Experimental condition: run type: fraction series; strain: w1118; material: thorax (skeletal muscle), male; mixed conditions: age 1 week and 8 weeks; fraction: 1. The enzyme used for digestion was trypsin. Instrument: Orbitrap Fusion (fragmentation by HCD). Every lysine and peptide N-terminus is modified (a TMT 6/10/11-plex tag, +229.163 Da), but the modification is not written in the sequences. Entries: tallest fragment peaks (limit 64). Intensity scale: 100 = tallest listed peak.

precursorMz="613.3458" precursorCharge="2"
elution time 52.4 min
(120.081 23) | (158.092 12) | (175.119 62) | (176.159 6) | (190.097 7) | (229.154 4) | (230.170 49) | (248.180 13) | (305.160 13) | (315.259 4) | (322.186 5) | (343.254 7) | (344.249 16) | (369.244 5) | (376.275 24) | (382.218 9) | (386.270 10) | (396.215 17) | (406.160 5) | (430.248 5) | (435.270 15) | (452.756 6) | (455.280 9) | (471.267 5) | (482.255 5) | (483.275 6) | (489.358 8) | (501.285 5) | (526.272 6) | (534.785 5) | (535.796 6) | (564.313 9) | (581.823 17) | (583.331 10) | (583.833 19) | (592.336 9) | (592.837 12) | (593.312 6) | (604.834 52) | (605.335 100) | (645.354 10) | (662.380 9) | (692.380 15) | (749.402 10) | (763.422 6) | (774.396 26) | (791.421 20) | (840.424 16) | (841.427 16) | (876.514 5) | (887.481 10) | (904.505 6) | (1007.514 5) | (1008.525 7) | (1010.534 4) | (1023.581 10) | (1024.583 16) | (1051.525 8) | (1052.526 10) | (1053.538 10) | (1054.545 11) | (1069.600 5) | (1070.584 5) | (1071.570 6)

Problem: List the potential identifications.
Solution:
1. RFEEIFR (99%)

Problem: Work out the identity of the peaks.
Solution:
- 120.081: imm F
- 158.092: y1-NH3+
- 175.119: y1+
- 230.170: cleaved tag
- 305.160: y2-NH3+
- 322.186: y2+
- 386.270: b1+
- 396.215: b4++
- 406.160: internal FEE
- 435.270: y3+
- 452.756: b5++
- 564.313: y4+
- 604.834: parent-NH3++
- 645.354: b3-NH3+
- 662.380: b3+
- 774.396: b4-NH3+
- 791.421: b4+
- 840.424: y6+
- 841.427: y6+ isotope
- 876.514: a5+
- 887.481: b5-NH3+
- 904.505: b5+

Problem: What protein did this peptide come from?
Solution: Epidermal growth factor receptor pathway substrate clone 15, isoform A (Eps-15, Q9W111), residues 317 to 323; number of other genes with the same peptide: 1.

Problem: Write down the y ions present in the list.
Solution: y1, y2, y3, y4 and y6.

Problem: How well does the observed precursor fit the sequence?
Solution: Error -3.9 ppm vs. calculated m/z 613.3482.